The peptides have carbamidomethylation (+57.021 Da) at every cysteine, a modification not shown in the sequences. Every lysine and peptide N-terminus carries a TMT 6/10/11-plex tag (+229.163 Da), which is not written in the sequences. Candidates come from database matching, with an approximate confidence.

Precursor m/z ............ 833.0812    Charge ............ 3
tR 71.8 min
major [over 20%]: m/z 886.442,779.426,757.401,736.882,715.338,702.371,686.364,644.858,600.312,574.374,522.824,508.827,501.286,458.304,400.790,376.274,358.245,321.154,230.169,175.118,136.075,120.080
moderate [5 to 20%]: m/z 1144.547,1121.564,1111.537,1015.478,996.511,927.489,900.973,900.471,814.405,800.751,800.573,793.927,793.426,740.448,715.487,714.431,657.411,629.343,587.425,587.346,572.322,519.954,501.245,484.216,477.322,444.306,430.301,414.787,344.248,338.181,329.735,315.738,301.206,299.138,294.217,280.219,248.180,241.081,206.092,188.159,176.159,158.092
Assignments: 136.075 = immonium Y, 158.092 = y1-NH3, 175.118 = y1, 230.169 = tag ion, 294.217 = b1^2, 321.154 = y2-NH3, 329.735 = b2^2, 338.181 = y2, 358.245 = b3^2, 414.787 = b4^2, 458.304 = b5^2, 484.216 = y3-NH3, 501.245 = y3, 522.824 = b6^2, 587.346 = b7^2, 587.425 = b1, 600.312 = y4, 644.858 = b8^2, 702.371 = b9^2, 715.338 = y5, 715.487 = b3, 736.882 = b10-H3PO4^2, 793.426 = b11-H3PO4^2, 793.927 = b11-H3PO4^2 13C, 814.405 = y6, 900.471 = b13-H3PO4^2, 900.973 = b13-H3PO4^2 13C, 927.489 = y7, 996.511 = y8-H3PO4, 1111.537 = y9-H3PO4
Suggested sequence: KAGLSEEDDS(ph)LVDVYYR (99%)
Formula: C101[13C]8H172N23[15N]2O39P
Precursor mass error: +1.1 ppm
Intensity explained: 56%
Bond coverage: 16 of 16
Taxon: Homo sapiens
Neutral mass: 2496.222 Da
Order taken from the database: none

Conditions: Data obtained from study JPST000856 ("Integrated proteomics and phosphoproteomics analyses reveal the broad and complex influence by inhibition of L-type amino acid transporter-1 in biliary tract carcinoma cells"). Sample source (organism): Homo sapiens. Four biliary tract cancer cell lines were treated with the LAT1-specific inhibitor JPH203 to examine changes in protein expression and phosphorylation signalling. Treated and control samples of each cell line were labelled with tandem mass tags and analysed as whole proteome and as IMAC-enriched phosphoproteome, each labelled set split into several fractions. The sample was digested using trypsin. Tandem mass spectra were obtained on Q Exactive.